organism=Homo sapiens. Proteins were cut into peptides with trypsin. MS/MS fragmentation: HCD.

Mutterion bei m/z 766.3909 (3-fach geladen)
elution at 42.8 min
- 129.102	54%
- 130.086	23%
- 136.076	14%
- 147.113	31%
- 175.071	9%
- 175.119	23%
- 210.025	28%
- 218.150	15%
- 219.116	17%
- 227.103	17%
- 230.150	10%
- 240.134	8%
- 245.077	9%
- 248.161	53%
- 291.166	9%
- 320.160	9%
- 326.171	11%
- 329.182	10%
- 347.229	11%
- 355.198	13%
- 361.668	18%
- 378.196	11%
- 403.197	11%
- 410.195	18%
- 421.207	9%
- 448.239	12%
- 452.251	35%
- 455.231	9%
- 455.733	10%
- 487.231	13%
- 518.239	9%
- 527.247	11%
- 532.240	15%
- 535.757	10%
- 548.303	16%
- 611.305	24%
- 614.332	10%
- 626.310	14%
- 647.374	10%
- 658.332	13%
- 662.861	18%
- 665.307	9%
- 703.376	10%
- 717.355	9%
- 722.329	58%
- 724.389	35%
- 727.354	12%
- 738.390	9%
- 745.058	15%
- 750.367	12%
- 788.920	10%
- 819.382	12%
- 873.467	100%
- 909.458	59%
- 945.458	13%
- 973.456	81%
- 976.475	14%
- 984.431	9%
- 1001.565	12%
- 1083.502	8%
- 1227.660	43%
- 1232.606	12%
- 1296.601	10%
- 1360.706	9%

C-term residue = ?
K, that is, lysine.

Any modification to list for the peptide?
Yes. Present: oxidation on M1.

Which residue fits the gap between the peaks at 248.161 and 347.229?
Gap of 99.068 observed, consistent with residue mass 99.068 for valine (V).

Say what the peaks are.
129.10 [y(1)-H2O]; 130.09 [y(1)-NH3]; 147.11 [y(1)]; 219.12 [a(2)]; 227.10 [PE internal]; 230.15 [y(2)-H2O]; 248.16 [y(2)]; 326.17 [PEV internal]; 347.23 [y(3)]; 355.20 [PEK internal]; 361.67 [b(6)²⁺]; 410.20 [b(7)²⁺]; 452.25 [PPEK internal]; 487.23 [b(9)²⁺]; 518.24 [b(4)]; 527.25 [b(10)-NH3²⁺]; 535.76 [b(10)²⁺]; 548.30 [y(5)]; 614.33 [y(11)²⁺]; 626.31 [PEVSNV internal]; 647.37 [y(6)]; 658.33 [b(6)-CH4SO]; 662.86 [y(12)²⁺]; 665.31 [b(5)]; 722.33 [b(6)]; 745.06 [precursor-CH4SO³⁺]; 819.38 [b(7)]; 873.47 [y(8)]; 909.46 [b(9)-CH4SO]; 945.46 [a(9)]; 973.46 [b(9)]; 1001.57 [y(9)]; 1227.66 [y(11)]; 1232.61 [b(12)-CH4SO]; 1296.60 [b(12)]; 1360.71 [b(13)-CH4SO]

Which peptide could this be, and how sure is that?
M(+15.99)VDRFGPPGPPEKPEVSNVTK (99%)

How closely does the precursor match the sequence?
A theoretical m/z of 766.3913 puts the error at -0.6 ppm.